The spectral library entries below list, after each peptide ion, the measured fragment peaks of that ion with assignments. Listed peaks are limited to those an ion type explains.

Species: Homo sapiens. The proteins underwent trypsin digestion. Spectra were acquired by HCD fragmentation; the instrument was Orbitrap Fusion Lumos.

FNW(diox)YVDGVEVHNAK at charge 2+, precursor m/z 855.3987
[968.479, 100.0] "y9"
[846.893, 91.6] "precursor-H2O++ iso1"
[1067.547, 83.4] "y10"
[846.394, 78.4] "precursor-H2O++"
[469.251, 65.9] "y4"
[853.451, 63.1] "y8"
[1230.610, 48.7] "y11"
[262.118, 40.4] "b2"
[697.362, 38.0] "y6"
[332.192, 33.5] "y3"
[568.320, 26.4] "y5"
[252.108, 19.6] "HN internal"
[245.091, 16.9] "b2-NH3"
[462.177, 16.4] "b3-H2O"
[715.838, 16.4] "y12-H2O++"
[452.225, 13.2] "y4-NH3"
[480.187, 12.9] "b3"
[625.240, 11.5] "b4-H2O"
[951.457, 10.9] "y9-NH3"
[218.149, 9.8] "y2"
[724.842, 9.2] "y12++"
[1430.669, 9.0] "y12-H2O"
[1050.519, 8.9] "y10-NH3"
[796.431, 8.4] "y7"
[147.112, 8.2] "y1"
[401.165, 7.7] "DGVE internal"
[615.807, 7.1] "y11++"
[315.166, 6.9] "y3-NH3"
[1448.677, 6.8] "y12"
[272.124, 6.5] "VDG internal"
[679.353, 6.2] "y6-H2O"
[451.241, 6.1] "y4-H2O"
[1049.537, 6.0] "y10-H2O"
How sure: 0.90